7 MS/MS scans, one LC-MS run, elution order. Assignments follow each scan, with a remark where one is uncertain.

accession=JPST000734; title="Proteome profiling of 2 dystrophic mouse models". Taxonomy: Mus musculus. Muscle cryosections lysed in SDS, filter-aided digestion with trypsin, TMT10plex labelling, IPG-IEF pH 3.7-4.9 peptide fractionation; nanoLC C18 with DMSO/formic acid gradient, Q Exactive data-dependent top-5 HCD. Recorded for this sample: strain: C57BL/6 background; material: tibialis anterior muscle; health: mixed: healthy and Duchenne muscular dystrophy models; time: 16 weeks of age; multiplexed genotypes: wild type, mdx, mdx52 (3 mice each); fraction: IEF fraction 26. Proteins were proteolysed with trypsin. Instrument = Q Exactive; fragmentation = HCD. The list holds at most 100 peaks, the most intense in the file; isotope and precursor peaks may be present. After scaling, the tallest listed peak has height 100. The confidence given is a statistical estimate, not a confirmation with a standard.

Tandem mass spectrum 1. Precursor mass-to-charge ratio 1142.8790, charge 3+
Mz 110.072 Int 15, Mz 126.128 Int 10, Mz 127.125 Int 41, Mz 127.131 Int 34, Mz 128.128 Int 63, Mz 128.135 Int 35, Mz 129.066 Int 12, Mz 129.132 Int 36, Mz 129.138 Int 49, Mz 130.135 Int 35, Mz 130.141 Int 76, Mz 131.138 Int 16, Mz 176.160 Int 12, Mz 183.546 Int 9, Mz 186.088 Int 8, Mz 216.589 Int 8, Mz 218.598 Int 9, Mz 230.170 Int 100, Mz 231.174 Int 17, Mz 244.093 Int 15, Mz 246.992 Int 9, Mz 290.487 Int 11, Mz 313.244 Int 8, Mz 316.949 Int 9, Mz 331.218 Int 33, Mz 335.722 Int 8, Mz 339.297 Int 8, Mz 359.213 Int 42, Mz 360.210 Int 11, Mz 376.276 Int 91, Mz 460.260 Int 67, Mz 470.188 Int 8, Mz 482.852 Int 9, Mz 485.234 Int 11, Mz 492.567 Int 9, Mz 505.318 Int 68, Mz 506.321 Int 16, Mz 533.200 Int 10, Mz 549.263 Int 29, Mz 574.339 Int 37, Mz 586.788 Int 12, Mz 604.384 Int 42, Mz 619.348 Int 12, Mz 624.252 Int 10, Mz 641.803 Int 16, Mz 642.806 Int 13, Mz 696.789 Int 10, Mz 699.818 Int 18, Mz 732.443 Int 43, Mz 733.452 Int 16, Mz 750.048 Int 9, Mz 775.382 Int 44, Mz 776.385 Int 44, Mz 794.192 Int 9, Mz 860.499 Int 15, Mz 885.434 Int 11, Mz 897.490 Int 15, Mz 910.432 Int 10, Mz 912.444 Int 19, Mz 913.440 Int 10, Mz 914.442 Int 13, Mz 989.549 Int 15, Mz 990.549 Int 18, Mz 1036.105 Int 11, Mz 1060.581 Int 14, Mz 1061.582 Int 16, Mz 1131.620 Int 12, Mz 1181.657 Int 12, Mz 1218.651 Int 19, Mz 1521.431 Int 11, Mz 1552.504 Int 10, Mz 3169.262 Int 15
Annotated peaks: 110.072 = imm. H, 126.128 = reporter ion, 127.125 = reporter ion, 127.131 = reporter ion, 128.128 = reporter ion, 128.135 = reporter ion, 129.066 = int(GA), 129.132 = reporter ion, 129.138 = reporter ion, 130.135 = reporter ion, 130.141 = reporter ion, 131.138 = reporter ion, 186.088 = int(GQ), 230.170 = cleaved tag, 231.174 = cleaved tag iso1, 244.093 = int(QD), 331.218 = a1, 359.213 = b1, 376.276 = y1, 460.260 = b2, 485.234 = b6(2+), 505.318 = y2, 506.321 = y2 iso1, 549.263 = b7(2+), 604.384 = y3, 641.803 = b9(2+), 732.443 = y5, 733.452 = y5 iso1, 775.382 = b4, 776.385 = b4 iso1, 860.499 = y6, 912.444 = b5, 913.440 = b5 iso1, 914.442 = y16-NH3(2+), 989.549 = y7, 990.549 = y7 iso1, 1060.581 = y8, 1061.582 = y8 iso1, 1131.620 = y9, 1218.651 = y10
Suggested sequence: (+229.16)-ETPW(+31.99)HGQGQDQGQGPSQESAAEQGAVEK(+229.16) - 90%
Error: +0.8 ppm | Precursor neutral mass: 3425.615 Da

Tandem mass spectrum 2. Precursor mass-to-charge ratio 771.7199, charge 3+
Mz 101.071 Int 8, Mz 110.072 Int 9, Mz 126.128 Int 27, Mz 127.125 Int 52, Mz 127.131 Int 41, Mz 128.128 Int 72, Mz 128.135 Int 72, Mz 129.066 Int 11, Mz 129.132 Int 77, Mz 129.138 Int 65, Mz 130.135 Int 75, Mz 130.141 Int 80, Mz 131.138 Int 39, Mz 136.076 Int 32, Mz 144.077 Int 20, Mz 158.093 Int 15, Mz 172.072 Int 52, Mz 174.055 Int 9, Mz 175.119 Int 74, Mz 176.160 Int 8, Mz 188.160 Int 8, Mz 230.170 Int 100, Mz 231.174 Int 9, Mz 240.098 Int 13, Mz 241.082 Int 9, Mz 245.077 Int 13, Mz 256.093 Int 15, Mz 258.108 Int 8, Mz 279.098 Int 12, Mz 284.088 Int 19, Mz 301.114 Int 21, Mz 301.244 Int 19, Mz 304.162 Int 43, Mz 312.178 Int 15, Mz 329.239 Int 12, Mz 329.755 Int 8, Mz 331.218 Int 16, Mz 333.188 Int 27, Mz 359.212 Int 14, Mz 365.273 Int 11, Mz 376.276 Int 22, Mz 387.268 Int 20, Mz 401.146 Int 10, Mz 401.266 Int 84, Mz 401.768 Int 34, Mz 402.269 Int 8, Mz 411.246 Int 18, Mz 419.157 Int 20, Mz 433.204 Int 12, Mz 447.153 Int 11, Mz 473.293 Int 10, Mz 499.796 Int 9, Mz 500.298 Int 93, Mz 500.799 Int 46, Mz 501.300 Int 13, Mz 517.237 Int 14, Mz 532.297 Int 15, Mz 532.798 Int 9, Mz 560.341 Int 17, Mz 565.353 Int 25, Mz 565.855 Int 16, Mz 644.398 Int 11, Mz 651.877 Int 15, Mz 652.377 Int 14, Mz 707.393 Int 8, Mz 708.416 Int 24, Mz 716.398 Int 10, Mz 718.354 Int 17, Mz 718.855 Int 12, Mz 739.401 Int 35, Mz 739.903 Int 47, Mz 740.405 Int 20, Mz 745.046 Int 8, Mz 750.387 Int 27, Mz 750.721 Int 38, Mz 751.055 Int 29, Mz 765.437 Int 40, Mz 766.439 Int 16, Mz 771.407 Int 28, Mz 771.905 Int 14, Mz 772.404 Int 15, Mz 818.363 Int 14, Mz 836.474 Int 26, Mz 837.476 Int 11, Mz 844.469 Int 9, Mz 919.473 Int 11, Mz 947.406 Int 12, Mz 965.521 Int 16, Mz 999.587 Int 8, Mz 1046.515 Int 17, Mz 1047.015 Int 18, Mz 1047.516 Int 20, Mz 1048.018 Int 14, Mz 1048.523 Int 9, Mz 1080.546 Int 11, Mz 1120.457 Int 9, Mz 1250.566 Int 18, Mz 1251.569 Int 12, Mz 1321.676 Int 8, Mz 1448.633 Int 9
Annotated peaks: 101.071 = imm. Q, 126.128 = reporter ion, 127.125 = reporter ion, 127.131 = reporter ion, 128.128 = reporter ion, 128.135 = reporter ion, 129.132 = reporter ion, 129.138 = reporter ion, 130.135 = reporter ion, 130.141 = reporter ion, 131.138 = reporter ion, 158.093 = y1-NH3, 175.119 = y1, 230.170 = cleaved tag, 231.174 = cleaved tag iso1, 301.244 = a1, 304.162 = y2, 329.239 = b1, 401.266 = b3(2+), 401.768 = b3(2+) iso1, 402.269 = b3(2+) iso2, 433.204 = y3, 532.297 = b5(2+), 532.798 = b5(2+) iso1, 750.387 = precursor-CH4SO(3+), 750.721 = precursor-CH4SO(3+) iso1, 751.055 = precursor-CH4SO(3+) iso2, 818.363 = y6, 947.406 = y7, 999.587 = b5-CH4SO, 1120.457 = y8-NH3, 1250.566 = y9, 1251.569 = y9 iso1, 1448.633 = y11-CH4SO
Suggested sequence: (+229.16)-VK(+229.16)DM(+15.99)DLW(+3.99)EQQEEER - 90%
Error: +0.8 ppm | Precursor neutral mass: 2312.138 Da

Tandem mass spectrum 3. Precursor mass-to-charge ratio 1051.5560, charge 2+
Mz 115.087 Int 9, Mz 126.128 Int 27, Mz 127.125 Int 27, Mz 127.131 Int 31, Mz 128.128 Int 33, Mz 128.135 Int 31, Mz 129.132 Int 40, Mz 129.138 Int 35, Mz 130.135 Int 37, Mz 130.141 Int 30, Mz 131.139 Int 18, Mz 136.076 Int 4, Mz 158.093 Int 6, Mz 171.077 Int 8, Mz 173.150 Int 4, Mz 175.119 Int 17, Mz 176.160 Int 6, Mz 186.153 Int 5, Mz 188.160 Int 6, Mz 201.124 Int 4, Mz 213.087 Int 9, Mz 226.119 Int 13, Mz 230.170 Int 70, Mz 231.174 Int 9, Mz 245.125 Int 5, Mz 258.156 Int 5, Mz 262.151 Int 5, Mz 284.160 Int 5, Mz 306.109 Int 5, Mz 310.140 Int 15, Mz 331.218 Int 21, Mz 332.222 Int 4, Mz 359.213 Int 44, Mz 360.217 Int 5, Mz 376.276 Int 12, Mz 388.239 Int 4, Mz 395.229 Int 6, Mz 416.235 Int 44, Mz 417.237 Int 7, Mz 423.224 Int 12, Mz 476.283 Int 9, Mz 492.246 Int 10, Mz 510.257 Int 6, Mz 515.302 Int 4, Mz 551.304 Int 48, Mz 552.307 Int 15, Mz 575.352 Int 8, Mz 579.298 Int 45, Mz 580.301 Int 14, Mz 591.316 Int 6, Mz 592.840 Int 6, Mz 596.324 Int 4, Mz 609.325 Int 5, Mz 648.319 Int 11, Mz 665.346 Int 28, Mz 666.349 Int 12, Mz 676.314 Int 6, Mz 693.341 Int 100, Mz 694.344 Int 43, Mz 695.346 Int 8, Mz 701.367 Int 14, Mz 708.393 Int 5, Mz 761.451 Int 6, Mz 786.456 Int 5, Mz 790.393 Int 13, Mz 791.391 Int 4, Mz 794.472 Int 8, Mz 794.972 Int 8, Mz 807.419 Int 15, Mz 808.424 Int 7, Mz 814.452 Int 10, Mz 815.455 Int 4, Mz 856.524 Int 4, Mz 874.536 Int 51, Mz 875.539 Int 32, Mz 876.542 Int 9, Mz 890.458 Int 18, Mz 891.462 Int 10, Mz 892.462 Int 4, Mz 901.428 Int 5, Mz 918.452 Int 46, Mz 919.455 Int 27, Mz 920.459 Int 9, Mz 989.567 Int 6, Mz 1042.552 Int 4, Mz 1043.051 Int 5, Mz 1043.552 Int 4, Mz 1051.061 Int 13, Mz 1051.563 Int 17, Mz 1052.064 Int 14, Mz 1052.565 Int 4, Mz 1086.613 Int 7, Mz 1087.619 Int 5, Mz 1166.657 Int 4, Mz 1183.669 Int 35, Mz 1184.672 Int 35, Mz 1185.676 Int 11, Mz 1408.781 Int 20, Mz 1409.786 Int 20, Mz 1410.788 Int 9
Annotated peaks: 126.128 = reporter ion, 127.125 = reporter ion, 127.131 = reporter ion, 128.128 = reporter ion, 128.135 = reporter ion, 129.132 = reporter ion, 129.138 = reporter ion, 130.135 = reporter ion, 130.141 = reporter ion, 131.139 = reporter ion, 136.076 = imm. Y, 158.093 = y1-NH3, 175.119 = y1, 201.124 = int(LS), 213.087 = int(PD), 226.119 = int(PQ), 230.170 = cleaved tag, 231.174 = cleaved tag iso1, 245.125 = y2-NH3, 262.151 = y2, 310.140 = int(PPD), 331.218 = a1, 332.222 = a1 iso1, 359.213 = b1, 360.217 = b1 iso1, 388.239 = a2, 416.235 = b2, 417.237 = b2 iso1, 423.224 = int(PPDL), 476.283 = y4, 510.257 = int(PPDLS), 551.304 = a3, 552.307 = a3 iso1, 575.352 = y5, 579.298 = b3, 580.301 = b3 iso1, 609.325 = int(PPDLSV), 665.346 = a4, 666.349 = a4 iso1, 676.314 = b4-NH3, 693.341 = b4, 694.344 = b4 iso1, 695.346 = b4 iso2, 761.451 = y7, 790.393 = b5, 791.391 = b5 iso1, 856.524 = y8-H2O, 874.536 = y8, 875.539 = y8 iso1, 876.542 = y8 iso2, 890.458 = a6, 891.462 = a6 iso1, 892.462 = a6 iso2, 901.428 = b6-NH3, 918.452 = b6, 919.455 = b6 iso1, 920.459 = b6 iso2, 989.567 = y9, 1042.552 = precursor-NH3(2+), 1043.051 = precursor-NH3(2+) iso1, 1043.552 = precursor-NH3(2+) iso2, 1051.061 = precursor(2+), 1051.563 = precursor(2+) iso1, 1052.064 = precursor(2+) iso2, 1052.565 = precursor(2+) iso3, 1086.613 = y10, 1087.619 = y10 iso1, 1183.669 = y11, 1184.672 = y11 iso1, 1185.676 = y11 iso2, 1408.781 = y13, 1409.786 = y13 iso1, 1410.788 = y13 iso2
Suggested sequence: (+229.16)-EGYNPQPPDLSVVTLSR with an M+1 precursor - 90%
Precursor neutral mass: 2101.097 Da (M+1 peak)

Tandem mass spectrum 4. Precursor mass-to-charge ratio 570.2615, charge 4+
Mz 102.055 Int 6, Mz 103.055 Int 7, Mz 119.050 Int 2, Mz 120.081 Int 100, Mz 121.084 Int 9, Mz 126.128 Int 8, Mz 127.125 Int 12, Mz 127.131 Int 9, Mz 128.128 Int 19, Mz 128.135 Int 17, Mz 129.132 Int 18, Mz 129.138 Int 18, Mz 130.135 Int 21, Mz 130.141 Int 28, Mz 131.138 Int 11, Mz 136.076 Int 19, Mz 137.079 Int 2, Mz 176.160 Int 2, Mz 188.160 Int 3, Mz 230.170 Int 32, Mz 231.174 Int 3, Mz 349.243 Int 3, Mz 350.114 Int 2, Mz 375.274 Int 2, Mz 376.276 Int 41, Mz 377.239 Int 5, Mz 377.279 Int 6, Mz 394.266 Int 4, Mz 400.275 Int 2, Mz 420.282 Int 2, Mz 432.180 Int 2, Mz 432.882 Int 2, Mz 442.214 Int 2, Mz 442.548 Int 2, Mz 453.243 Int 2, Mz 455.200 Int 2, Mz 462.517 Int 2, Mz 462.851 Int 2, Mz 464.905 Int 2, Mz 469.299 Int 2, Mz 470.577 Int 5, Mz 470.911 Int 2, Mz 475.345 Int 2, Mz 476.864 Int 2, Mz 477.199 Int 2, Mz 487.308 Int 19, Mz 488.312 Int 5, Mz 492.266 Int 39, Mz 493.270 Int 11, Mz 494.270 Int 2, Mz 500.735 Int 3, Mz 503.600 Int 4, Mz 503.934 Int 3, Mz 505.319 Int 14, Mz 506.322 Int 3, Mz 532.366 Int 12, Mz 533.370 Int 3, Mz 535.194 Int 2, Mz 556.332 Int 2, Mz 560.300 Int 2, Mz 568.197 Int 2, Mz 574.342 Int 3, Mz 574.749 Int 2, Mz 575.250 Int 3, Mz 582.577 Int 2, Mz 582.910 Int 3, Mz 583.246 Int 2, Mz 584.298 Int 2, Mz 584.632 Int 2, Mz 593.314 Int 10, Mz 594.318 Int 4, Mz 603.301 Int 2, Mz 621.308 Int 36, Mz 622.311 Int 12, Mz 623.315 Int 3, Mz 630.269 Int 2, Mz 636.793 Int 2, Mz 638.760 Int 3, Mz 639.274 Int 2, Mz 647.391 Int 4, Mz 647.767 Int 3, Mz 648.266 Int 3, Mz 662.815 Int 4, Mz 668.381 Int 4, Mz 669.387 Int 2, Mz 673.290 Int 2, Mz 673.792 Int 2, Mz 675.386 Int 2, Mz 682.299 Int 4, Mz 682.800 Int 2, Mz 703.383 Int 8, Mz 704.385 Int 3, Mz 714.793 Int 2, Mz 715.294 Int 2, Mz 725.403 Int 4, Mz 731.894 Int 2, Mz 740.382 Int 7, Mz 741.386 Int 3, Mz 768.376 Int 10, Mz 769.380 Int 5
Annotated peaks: no assignments
Suggested sequence: no reliable match
Precursor neutral mass: 2277.017 Da

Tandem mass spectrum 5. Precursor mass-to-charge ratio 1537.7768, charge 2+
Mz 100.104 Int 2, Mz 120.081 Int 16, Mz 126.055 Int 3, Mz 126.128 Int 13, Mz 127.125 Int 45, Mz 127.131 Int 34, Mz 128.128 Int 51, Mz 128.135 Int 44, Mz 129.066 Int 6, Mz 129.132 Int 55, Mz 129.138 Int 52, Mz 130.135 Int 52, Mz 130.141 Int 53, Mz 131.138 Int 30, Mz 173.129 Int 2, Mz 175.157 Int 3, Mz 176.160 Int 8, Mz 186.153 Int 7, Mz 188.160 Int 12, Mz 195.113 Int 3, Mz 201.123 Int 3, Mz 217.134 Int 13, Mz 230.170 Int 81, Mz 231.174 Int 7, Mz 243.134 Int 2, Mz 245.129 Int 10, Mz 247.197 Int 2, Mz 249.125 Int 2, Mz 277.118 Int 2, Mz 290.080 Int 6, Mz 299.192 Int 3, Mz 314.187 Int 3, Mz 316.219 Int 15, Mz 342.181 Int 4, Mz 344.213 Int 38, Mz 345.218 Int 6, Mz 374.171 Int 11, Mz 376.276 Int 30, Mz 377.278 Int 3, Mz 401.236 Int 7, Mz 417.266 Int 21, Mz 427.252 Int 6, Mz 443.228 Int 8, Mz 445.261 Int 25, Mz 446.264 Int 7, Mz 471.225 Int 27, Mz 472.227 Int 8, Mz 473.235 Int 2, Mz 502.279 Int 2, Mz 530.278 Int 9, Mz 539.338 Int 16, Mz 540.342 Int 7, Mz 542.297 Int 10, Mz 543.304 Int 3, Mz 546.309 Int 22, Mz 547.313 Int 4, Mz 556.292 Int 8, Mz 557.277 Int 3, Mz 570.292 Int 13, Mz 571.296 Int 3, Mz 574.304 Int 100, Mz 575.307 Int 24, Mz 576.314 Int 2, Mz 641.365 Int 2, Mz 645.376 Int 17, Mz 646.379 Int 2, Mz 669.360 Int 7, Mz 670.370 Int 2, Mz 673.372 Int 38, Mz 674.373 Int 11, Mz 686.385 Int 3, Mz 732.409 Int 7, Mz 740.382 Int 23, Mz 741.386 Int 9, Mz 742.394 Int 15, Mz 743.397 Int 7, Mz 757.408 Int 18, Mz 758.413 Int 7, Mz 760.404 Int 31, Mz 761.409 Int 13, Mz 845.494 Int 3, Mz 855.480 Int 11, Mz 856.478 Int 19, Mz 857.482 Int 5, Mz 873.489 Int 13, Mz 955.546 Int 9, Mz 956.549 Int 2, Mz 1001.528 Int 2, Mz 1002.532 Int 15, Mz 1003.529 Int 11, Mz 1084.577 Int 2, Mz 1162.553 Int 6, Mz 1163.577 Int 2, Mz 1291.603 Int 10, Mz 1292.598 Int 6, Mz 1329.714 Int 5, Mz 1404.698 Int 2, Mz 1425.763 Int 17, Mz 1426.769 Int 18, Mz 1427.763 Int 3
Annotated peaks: 120.081 = imm. F, 126.128 = reporter ion, 127.125 = reporter ion, 127.131 = reporter ion, 128.128 = reporter ion, 128.135 = reporter ion, 129.132 = reporter ion, 129.138 = reporter ion, 130.135 = reporter ion, 130.141 = reporter ion, 131.138 = reporter ion, 173.129 = int(SL-CO), 195.113 = int(PP), 201.123 = int(SL), 217.134 = int(PF-CO), 230.170 = cleaved tag, 231.174 = cleaved tag iso1, 243.134 = int(LE), 245.129 = int(PF), 249.125 = int(FE-CO), 277.118 = int(FE), 290.080 = int(EC(+57.02)), 316.219 = a1, 342.181 = int(PPF), 344.213 = b1, 345.218 = b1 iso1, 374.171 = int(PFE), 376.276 = y1, 377.278 = y1 iso1, 417.266 = a2, 427.252 = b2-H2O, 443.228 = int(TPPF), 445.261 = b2, 446.264 = b2 iso1, 471.225 = int(PPFE), 472.227 = int(PPFE) iso1, 473.235 = int(PPFE) iso2, 539.338 = y2, 540.342 = y2 iso1, 546.309 = a3, 547.313 = a3 iso1, 556.292 = b3-H2O, 557.277 = b3-NH3, 570.292 = int(PPFEV), 571.296 = int(PPFEV) iso1, 574.304 = b3, 575.307 = b3 iso1, 576.314 = b3 iso2, 645.376 = a4, 646.379 = a4 iso1, 669.360 = int(PPFEVV), 673.372 = b4, 674.373 = b4 iso1, 732.409 = a5, 740.382 = y3-NH3, 741.386 = y3-NH3 iso1, 742.394 = b5-H2O, 743.397 = b5-H2O iso1, 757.408 = y3, 758.413 = y3 iso1, 760.404 = b5, 761.409 = b5 iso1, 845.494 = a6, 855.480 = b6-H2O, 856.478 = y4, 857.482 = y4 iso1, 873.489 = b6, 955.546 = y5, 956.549 = y5 iso1, 1002.532 = b7, 1003.529 = b7 iso1, 1162.553 = b8, 1291.603 = b9, 1292.598 = b9 iso1, 1404.698 = b10, 1425.763 = y9, 1426.769 = y9 iso1, 1427.763 = y9 iso2
Suggested sequence: (+229.16)-NTEVSLEC(+57.02)ELSGTPPFEVVW(+31.99)YK(+229.16) - 90%
Error: +1.0 ppm | Precursor neutral mass: 3073.539 Da

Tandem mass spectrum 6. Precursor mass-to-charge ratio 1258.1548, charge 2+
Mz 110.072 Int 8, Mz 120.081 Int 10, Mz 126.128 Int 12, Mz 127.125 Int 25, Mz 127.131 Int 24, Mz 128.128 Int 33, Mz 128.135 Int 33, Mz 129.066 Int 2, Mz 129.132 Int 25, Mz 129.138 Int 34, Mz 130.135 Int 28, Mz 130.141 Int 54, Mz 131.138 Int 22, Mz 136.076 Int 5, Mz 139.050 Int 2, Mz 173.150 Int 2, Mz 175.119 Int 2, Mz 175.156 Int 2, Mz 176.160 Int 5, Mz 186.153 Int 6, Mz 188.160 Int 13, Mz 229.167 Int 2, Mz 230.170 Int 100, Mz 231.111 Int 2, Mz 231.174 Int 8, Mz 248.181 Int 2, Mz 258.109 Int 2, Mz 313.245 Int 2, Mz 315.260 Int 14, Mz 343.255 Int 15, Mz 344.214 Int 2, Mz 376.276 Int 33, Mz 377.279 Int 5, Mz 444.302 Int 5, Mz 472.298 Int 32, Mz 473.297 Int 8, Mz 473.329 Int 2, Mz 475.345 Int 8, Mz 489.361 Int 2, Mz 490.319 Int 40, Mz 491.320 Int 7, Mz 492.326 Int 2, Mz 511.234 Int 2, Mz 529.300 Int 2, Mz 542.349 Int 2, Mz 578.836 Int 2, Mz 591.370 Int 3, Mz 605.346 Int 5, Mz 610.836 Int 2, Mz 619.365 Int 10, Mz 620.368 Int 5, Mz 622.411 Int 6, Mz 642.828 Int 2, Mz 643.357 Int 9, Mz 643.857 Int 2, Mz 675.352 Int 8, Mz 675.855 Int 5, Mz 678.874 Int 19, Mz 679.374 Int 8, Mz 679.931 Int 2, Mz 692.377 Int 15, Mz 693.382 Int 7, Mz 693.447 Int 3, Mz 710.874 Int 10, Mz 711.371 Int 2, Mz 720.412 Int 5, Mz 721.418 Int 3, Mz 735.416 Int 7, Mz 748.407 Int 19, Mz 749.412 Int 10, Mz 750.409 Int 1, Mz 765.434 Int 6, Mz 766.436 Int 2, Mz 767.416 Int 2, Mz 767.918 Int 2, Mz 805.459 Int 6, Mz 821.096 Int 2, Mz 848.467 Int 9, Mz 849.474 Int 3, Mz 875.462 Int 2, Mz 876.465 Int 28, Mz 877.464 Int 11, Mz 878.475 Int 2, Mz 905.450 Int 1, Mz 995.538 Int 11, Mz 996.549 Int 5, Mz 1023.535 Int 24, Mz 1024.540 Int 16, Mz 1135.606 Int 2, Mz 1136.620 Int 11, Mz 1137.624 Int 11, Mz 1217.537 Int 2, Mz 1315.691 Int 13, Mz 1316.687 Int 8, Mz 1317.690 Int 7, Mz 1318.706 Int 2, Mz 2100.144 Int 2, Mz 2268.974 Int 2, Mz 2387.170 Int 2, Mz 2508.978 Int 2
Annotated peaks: 120.081 = imm. F, 126.128 = reporter ion, 127.125 = reporter ion, 127.131 = reporter ion, 128.128 = reporter ion, 128.135 = reporter ion, 129.132 = reporter ion, 129.138 = reporter ion, 130.135 = reporter ion, 130.141 = reporter ion, 131.138 = reporter ion, 230.170 = cleaved tag, 231.174 = cleaved tag iso1, 258.109 = int(EQ), 315.260 = a1, 343.255 = b1, 376.276 = y1, 377.279 = y1 iso1, 444.302 = a2, 472.298 = b2, 473.297 = b2 iso1, 490.319 = y2, 491.320 = y2 iso1, 492.326 = y2 iso2, 591.370 = a3, 605.346 = y3, 619.365 = b3, 620.368 = b3 iso1, 675.352 = y4-NH3, 692.377 = y4, 693.382 = y4 iso1, 720.412 = a4, 721.418 = a4 iso1, 748.407 = b4, 749.412 = b4 iso1, 750.409 = b4 iso2, 805.459 = y5, 848.467 = a5, 849.474 = a5 iso1, 876.465 = b5, 877.464 = b5 iso1, 878.475 = b5 iso2, 995.538 = a6, 996.549 = a6 iso1, 1023.535 = b6, 1024.540 = b6 iso1, 1135.606 = y8, 1136.620 = b7, 1137.624 = b7 iso1, 1315.691 = y10-CH4SO, 1316.687 = y10-CH4SO iso1, 1317.690 = y10-CH4SO iso2
Suggested sequence: (+229.16)-IEFEQFLPM(+15.99)MQAISN(+0.98)NK(+229.16) - 90% or (+229.16)-IEFEQFLPMM(+15.99)QAISN(+0.98)NK(+229.16) - 5%
Error: +1.8 ppm | Precursor neutral mass: 2514.295 Da

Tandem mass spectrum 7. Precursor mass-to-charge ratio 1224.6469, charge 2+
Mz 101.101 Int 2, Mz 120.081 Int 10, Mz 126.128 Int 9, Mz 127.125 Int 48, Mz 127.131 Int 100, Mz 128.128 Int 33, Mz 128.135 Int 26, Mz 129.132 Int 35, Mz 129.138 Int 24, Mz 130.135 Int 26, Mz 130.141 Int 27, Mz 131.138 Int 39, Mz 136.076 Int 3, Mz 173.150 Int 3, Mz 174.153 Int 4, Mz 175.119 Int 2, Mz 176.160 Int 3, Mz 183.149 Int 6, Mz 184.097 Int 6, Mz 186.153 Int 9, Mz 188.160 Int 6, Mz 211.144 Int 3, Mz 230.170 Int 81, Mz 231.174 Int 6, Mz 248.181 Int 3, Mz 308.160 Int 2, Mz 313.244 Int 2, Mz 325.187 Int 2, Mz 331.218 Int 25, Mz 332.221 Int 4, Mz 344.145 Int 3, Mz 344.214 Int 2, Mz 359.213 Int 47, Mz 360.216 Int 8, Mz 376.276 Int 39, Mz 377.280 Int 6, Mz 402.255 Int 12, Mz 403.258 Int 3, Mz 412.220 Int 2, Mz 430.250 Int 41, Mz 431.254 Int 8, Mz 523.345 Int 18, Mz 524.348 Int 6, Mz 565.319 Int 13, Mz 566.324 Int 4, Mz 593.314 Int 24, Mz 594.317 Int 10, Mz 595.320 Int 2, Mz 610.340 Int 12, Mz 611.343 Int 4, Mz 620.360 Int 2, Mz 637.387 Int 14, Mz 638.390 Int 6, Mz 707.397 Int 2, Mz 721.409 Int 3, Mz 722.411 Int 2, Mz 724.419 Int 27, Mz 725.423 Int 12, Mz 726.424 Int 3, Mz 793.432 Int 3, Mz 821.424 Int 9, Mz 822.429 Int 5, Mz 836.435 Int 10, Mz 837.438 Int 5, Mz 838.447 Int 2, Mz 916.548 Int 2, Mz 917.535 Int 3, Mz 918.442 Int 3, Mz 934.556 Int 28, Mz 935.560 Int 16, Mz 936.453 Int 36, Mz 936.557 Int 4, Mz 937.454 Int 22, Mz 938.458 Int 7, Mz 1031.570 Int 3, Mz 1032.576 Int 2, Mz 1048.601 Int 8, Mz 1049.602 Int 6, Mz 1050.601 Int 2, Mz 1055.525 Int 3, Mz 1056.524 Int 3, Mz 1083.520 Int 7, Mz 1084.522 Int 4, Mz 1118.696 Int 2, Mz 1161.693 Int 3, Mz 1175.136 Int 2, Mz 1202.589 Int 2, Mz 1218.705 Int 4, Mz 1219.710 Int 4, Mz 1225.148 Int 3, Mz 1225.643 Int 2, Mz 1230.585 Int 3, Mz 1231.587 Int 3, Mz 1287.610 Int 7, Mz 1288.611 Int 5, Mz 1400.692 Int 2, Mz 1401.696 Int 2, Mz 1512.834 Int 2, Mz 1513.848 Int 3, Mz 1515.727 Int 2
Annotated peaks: 120.081 = imm. F, 126.128 = reporter ion, 127.125 = reporter ion, 127.131 = reporter ion, 128.128 = reporter ion, 128.135 = reporter ion, 129.132 = reporter ion, 129.138 = reporter ion, 130.135 = reporter ion, 130.141 = reporter ion, 131.138 = reporter ion, 136.076 = imm. Y, 183.149 = int(PI-CO), 211.144 = int(PI), 230.170 = cleaved tag, 231.174 = cleaved tag iso1, 325.187 = int(INP), 331.218 = a1, 332.221 = a1 iso1, 344.145 = int(K(+100.02)D), 359.213 = b1, 360.216 = b1 iso1, 376.276 = y1, 377.280 = y1 iso1, 402.255 = a2, 403.258 = a2 iso1, 412.220 = int(NPIS), 430.250 = b2, 431.254 = b2 iso1, 523.345 = y2, 524.348 = y2 iso1, 565.319 = a3, 566.324 = a3 iso1, 593.314 = b3, 594.317 = b3 iso1, 595.320 = b3 iso2, 620.360 = y3-NH3, 637.387 = y3, 638.390 = y3 iso1, 707.397 = y4-NH3, 724.419 = y4, 725.423 = y4 iso1, 726.424 = y4 iso2, 793.432 = a4, 821.424 = b4, 822.429 = b4 iso1, 916.548 = y6-H2O, 917.535 = y6-NH3, 918.442 = b5-H2O, 934.556 = y6, 935.560 = y6 iso1, 936.453 = b5, 936.557 = y6 iso2, 937.454 = b5 iso1, 938.458 = b5 iso2, 1031.570 = y7-NH3, 1032.576 = y7-NH3 iso1, 1048.601 = y7, 1049.602 = y7 iso1, 1050.601 = y7 iso2, 1055.525 = a6, 1056.524 = a6 iso1, 1083.520 = b6, 1084.522 = b6 iso1, 1161.693 = y8, 1202.589 = a7, 1218.705 = y9, 1219.710 = y9 iso1, 1230.585 = b7, 1231.587 = b7 iso1, 1287.610 = b8, 1288.611 = b8 iso1, 1400.692 = b9, 1401.696 = b9 iso1, 1512.834 = y11, 1513.848 = y11 iso1
Suggested sequence: (+229.16)-EAYK(+100.02)DFFGINPISNFK(+229.16) - 90%
Error: +0.6 ppm | Precursor neutral mass: 2447.279 Da